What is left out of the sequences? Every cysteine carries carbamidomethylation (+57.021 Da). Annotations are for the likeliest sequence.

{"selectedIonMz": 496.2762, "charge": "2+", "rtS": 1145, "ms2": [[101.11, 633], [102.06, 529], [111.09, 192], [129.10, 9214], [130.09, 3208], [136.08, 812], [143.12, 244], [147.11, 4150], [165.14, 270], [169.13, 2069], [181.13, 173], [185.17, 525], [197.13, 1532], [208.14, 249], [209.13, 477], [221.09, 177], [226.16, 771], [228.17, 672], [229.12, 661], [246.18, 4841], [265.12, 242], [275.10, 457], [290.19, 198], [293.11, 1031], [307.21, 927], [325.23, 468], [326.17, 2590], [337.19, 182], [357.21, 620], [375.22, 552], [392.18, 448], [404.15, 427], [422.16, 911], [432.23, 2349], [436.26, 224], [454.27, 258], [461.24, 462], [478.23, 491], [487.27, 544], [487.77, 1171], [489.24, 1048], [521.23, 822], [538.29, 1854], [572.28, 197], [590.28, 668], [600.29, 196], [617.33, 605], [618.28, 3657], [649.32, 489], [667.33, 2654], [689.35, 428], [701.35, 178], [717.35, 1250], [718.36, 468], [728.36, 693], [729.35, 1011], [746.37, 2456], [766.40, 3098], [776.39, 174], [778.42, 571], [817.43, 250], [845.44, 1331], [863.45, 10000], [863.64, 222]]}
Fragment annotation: y1 +K at 147.11 | y2 +V at 246.18 | y3 +E at 375.22 | y4 +Y at 538.29 | y5 +E at 667.33 | y6 +V at 766.40 | y7 +P at 863.45 | y7^2 at 432.23 | b2 +KP at 226.16 | b3 +V at 325.23 | b4 +E at 454.27 | b5 +Y at 617.33 | b6 +E at 746.37 | b7 +V at 845.44 | y1-H2O at 129.10 | y1-NH3 at 130.09 | y2-H2O at 228.17 | y3-H2O at 357.21 | y5-H2O at 649.32 | b2-H2O at 208.14 | b2-NH3 at 209.13 | b3-H2O at 307.21 | b4-H2O at 436.26 | b6-H2O at 728.36 | b6-NH3 at 729.35 | a1 at 101.11 | precursor-H2O^2 at 487.27 | precursor-NH3^2 at 487.77 | int(PV-CO) at 169.13 | int(PV) at 197.13 | int(VE) at 229.12 | int(EY-CO) at 265.12 | int(EY-H2O) at 275.10 | int(EY) at 293.11 | int(PVE) at 326.17 | int(VEY) at 392.18 | int(EYE-H2O) at 404.15 | int(EYE) at 422.16 | int(PVEY) at 489.24 | int(VEYE) at 521.23 | int(PVEYE) at 618.28 | int(PVEYEV) at 717.35 | E immonium at 102.06 | Y immonium at 136.08
Candidates:
1) KPVEYEVK (near certain)
Modifications: none | Theoretical neutral mass: 990.5386 Da | Share of listed intensity explained: 92% | Backbone bonds with an ion: 7 of 7 | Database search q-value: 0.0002 | Protein match: ATP-binding protein (CD630_14170, Q18BT6) | Taxon: Clostridioides difficile | Observed mass: 990.538 Da

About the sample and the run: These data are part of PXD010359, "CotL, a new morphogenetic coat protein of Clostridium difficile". Species of origin: Clostridioides difficile 630. Conditions of this sample: strain: 630; material: spores; extract: total spore proteins, urea 8 M. The proteins had been digested by trypsin. Mass spectrometer: Q Exactive HF. Fragmentation method: HCD.